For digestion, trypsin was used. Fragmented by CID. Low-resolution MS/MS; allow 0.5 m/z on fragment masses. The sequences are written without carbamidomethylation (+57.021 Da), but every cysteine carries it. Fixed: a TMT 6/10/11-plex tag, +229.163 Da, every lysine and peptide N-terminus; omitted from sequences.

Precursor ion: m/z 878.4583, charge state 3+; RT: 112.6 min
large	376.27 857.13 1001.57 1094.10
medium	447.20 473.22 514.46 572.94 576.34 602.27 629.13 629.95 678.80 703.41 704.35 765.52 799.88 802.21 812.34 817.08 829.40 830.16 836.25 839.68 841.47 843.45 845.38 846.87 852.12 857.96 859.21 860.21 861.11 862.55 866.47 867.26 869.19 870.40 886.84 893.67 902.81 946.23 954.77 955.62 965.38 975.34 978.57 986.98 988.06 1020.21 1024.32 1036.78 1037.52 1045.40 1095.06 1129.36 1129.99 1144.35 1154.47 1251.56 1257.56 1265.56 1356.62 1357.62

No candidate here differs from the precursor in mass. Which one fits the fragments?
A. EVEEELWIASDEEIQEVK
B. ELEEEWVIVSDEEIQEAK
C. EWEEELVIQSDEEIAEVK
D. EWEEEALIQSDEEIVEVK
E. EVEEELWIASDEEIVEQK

Answer: B

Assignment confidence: 99%
Interpreted peaks: y1 at 376.27 | y2 at 447.20 | y3 at 576.34 | b9^2 at 678.80 | y4 at 704.35 | b5 at 859.21 | b5 13C at 860.21 | b14^2 at 965.38 | b6 at 1045.40 | b16^2 at 1094.10 | b17^2 at 1129.36 | b7 at 1144.35 | b8 at 1257.56 | b9 at 1356.62 | b9 13C at 1357.62